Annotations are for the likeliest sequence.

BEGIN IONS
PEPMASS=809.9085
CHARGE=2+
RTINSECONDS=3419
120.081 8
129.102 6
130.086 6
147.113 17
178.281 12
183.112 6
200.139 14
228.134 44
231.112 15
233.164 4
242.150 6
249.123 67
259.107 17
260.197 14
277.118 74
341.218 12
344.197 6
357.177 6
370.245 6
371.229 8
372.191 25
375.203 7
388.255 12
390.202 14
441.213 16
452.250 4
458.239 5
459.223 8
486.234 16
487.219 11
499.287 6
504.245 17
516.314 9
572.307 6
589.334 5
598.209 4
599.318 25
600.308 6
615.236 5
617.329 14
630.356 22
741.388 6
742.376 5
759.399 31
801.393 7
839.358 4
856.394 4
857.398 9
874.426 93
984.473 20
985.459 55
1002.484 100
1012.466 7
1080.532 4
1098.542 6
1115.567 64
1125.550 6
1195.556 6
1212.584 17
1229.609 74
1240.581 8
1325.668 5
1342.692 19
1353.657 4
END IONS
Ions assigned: y_1 +K (147.113); y_2 +L (260.197); y_3 +Q (388.255); y_4 +Q (516.314); y_5 +N (630.356); y_6 +E (759.399); y_7 +D (874.426); y_8 +Q (1002.484); y_9 +L (1115.567); y_10 +N (1229.609); y_11 +L (1342.692); b_2 +EF (277.118); b_3 +L (390.202); b_4 +N (504.245); b_5 +L (617.329); y_1-H2O (129.102); y_1-NH3 (130.086); y_3-H2O (370.245); y_3-NH3 (371.229); y_4-NH3 (499.287); y_6-H2O (741.388); y_6-NH3 (742.376); y_7-NH3 (857.398); y_8-H2O (984.473); y_8-NH3 (985.459); y_9-NH3 (1098.542); y_10-NH3 (1212.584); y_11-NH3 (1325.668); b_2-H2O (259.107); b_3-H2O (372.191); b_4-H2O (486.234); b_4-NH3 (487.219); b_5-H2O (599.318); b_5-NH3 (600.308); a_2 (249.123); a_5 (589.334); parent-NH3 2+ (801.393); internal LN-CO (200.139); internal LN (228.134); internal LQ (242.150); internal LNL (341.218); internal LQD (357.177); internal FLN (375.203); immonium F (120.081)
Putative peptide: EFLNLQDENQQLK
P(correct): 99%
Also possible: -
Mods: none
Chemical formula: C70H111N19O25
Precursor mass error: +1.6 ppm
Share of listed intensity explained: 88%
Source protein: RUN and FYVE domain-containing protein 2 (RUFY2, Q8WXA3)
Residues: 486-498
Species: Homo sapiens
Residues whose order the peaks leave open: E1-F2

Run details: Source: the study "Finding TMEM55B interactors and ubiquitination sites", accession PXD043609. This sample is of Homo sapiens origin. The sample: strain: U2OS; material: cells; genotype: overexpression of TMEM55B-GFP; extract: GFP immunoprecipitation, gel bands. Proteins were subjected to digestion with trypsin. Mass spectrometer: Orbitrap Fusion Lumos. Fragmentation method: HCD.